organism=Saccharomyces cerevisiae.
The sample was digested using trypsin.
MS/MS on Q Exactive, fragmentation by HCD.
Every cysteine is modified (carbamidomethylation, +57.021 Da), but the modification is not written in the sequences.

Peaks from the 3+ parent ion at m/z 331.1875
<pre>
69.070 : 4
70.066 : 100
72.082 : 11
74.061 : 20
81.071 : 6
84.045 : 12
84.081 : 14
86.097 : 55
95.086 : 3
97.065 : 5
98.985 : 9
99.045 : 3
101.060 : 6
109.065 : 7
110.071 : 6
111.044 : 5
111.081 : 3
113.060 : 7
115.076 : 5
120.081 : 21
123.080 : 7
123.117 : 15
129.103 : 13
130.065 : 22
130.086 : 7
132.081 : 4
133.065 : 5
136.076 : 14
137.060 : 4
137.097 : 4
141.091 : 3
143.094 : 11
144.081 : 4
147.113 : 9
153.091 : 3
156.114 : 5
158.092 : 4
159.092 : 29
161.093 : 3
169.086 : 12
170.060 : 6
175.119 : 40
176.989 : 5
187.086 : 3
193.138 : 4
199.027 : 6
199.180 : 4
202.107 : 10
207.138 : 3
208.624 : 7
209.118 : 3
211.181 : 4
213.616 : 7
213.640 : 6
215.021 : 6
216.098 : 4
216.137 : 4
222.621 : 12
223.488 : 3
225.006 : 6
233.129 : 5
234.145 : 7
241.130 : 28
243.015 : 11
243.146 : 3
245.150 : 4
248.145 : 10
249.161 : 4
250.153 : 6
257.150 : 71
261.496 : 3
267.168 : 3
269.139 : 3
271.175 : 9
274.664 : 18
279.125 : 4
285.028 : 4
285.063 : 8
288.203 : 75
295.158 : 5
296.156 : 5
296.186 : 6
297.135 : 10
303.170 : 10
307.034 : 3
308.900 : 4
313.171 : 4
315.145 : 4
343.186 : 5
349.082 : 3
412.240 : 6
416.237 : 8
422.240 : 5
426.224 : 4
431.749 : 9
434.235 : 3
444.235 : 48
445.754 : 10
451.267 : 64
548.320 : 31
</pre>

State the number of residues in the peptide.
7 amino acid residues.

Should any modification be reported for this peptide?
No modifications to list.

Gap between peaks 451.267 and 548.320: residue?
The peaks are 97.053 apart, matching proline (P) with residue mass 97.053.

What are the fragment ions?
70.066 (imm P) | 74.061 (a1) | 86.097 (imm L/I) | 136.076 (imm Y) | 158.092 (y1-NH3) | 159.092 (imm W) | 175.119 (y1) | 213.616 (b3-H2O++) | 222.621 (b3++) | 241.130 (b2-NH3) | 271.175 (y2-NH3) | 274.664 (y4++) | 288.203 (y2) | 343.186 (internal-RW) | 416.237 (a3) | 426.224 (b3-H2O) | 434.235 (y3-NH3) | 444.235 (b3) | 445.754 (y6++) | 451.267 (y3) | 548.320 (y4)

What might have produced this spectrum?
TRWPYLR
Reliability: probable, 95%
Other candidates: n/a